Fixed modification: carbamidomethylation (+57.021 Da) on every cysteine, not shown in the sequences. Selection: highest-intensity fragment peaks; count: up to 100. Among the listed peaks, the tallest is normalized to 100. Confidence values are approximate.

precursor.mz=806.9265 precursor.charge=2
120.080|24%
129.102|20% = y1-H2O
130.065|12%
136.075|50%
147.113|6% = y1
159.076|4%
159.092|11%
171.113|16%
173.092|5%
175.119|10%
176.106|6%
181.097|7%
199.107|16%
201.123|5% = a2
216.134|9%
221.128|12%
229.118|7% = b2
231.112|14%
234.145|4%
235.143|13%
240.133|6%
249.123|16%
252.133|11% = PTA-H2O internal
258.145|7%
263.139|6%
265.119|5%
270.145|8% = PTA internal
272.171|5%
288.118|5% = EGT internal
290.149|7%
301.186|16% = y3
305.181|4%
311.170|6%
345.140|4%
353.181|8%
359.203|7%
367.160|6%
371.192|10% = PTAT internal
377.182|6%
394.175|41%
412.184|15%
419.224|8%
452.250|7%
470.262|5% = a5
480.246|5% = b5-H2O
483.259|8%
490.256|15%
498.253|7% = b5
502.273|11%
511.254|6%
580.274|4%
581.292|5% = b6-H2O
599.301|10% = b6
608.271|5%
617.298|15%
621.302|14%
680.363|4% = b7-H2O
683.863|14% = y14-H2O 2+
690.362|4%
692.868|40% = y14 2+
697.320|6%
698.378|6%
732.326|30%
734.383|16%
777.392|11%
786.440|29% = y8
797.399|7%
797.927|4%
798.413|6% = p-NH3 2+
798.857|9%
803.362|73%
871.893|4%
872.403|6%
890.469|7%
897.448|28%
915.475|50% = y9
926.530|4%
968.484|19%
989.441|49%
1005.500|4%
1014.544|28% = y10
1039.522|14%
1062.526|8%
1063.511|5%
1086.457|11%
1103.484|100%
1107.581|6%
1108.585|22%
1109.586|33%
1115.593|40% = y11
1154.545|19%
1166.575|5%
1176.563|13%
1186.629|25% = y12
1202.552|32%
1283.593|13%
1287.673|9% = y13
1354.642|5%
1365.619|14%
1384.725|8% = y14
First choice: IDPTATVEGTDVIGPK - confident, 99%
PTMs: none | Chemical formula: C70H117N17O26 | Error: +1.8 ppm | Share of listed intensity explained: 26% | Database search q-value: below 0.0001 | Stretches of unproven order: I1-D2, G9-I13, G14-P15
Probably mixed in: LGSAEDAAYLMANASK, charge 2, m/z 806.39; its peaks: b2 171.113, y2 234.145, b3 258.145, y3 305.181, y4 419.224, y6 621.302, y7 734.383, y8 897.448, y9 968.484, y10 1039.522, y11 1154.545, y12 1283.593

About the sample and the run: The protease here was trypsin. Tandem mass spectra were obtained on Orbitrap Exploris 480 by means of HCD fragmentation.